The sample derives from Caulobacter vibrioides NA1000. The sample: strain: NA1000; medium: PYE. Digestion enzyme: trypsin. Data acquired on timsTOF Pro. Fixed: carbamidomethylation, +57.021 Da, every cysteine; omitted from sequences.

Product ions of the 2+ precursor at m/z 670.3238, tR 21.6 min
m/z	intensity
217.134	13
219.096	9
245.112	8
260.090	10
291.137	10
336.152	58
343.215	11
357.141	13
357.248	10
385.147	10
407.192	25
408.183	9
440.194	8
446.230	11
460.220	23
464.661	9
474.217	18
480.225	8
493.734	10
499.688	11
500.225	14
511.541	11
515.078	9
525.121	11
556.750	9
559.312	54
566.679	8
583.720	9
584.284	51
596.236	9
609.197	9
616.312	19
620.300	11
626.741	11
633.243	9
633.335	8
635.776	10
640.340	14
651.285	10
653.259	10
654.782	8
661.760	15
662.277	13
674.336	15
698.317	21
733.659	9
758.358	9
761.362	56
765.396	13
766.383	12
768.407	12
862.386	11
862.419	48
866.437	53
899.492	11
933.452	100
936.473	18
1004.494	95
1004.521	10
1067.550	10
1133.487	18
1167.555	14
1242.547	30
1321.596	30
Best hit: TAYAATSDSDPIK (confidence 99%)
Mods: none
Molecular formula: C57H90N14O23
Bond coverage: 8 of 12
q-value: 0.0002
Protein match: Chitooligosaccharide deacetylase (CCNA_01180, A0A0H3C7H9)
Residues: 508-520
Protein's organism: Caulobacter vibrioides
Stretches of unproven order: T1-A2, S9-D10, P11-K13
Matched peaks: y9 at 933.452, y10 at 1004.494, b3 at 336.152, y7 at 761.362, y5 at 559.312, y11(2+) at 584.284, y8 at 862.419, b4 at 407.192, b5-H2O at 460.220, y6 at 674.336, y11 at 1167.555, y10-H2O(2+) at 493.734, y3 at 357.248